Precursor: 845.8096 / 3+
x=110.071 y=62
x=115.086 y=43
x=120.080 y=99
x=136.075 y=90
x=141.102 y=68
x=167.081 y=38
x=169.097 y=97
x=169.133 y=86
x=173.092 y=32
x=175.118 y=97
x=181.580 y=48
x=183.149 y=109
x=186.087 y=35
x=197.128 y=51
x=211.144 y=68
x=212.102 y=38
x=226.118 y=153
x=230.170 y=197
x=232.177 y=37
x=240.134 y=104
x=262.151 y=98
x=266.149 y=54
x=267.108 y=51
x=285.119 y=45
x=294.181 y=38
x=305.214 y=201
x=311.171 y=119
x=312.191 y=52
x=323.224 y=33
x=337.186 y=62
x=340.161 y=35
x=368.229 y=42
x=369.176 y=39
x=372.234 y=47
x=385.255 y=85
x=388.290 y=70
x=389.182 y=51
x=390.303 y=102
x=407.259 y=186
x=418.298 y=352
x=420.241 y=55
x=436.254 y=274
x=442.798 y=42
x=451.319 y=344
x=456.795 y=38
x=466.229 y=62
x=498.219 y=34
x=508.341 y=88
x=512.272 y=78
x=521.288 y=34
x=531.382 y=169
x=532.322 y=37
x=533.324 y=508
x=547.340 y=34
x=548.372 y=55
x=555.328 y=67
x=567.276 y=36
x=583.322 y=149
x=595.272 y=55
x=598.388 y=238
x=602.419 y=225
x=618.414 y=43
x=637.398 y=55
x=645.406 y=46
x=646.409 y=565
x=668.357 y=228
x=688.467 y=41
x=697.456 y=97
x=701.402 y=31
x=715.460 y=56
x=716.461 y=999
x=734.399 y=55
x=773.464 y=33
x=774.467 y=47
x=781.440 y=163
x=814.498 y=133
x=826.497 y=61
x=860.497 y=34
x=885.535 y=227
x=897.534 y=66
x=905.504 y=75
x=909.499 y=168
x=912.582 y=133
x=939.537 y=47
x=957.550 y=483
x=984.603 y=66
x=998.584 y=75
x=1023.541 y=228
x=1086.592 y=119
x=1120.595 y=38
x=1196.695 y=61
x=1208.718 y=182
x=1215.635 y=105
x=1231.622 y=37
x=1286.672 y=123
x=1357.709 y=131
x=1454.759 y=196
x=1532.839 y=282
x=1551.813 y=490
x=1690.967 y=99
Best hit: [TMTpro]-LDIPAAVPPAAEEPSFLQPLR 99%
Modified residues: a TMTpro tag on the N-terminus
Formula: C111[13C]7H188N26[15N]2O33
Calculated mass: 2534.4069 Da
Mass error: +0.0 ppm
Explained intensity: 42%
Bonds covered: 16 of 20
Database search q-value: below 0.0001
Source protein: Inactive rhomboid protein 1 (Rhbdf1, Q6PIX5)
Position in protein: 22-42
Order not shown by the fragments: P4-A5, F16-Q18, P19-L20
Interpreted peaks:
175.118	y1
385.255	y3
773.464	y6
860.497	y7
957.550	y8
1086.592	y9
1215.635	y10
1286.672	y11
1357.709	y12
1454.759	y13
1551.813	y14
418.298	b1
533.324	b2
646.409	b3
814.498	b5
885.535	b6
984.603	b7
368.229	y3-NH3
939.537	y8-H2O
390.303	a1
618.414	a3
240.134	int(PAA)
266.149	int(PPA)
294.181	int(VPP)
337.186	int(PPAA)
369.176	int(PAAE)
436.254	int(PAAVP)
466.229	int(PPAAE)
498.219	int(PAAEE)
595.272	int(PPAAEE)
120.080	immonium F
305.214	tag ion

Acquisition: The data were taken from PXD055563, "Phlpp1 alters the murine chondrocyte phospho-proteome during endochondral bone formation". The sample was obtained from Mus musculus. The sample: material: chondrocytes; extract: total protein (unenriched); fraction: 05. Proteins were subjected to digestion with trypsin. The spectra were recorded on Orbitrap Fusion Lumos.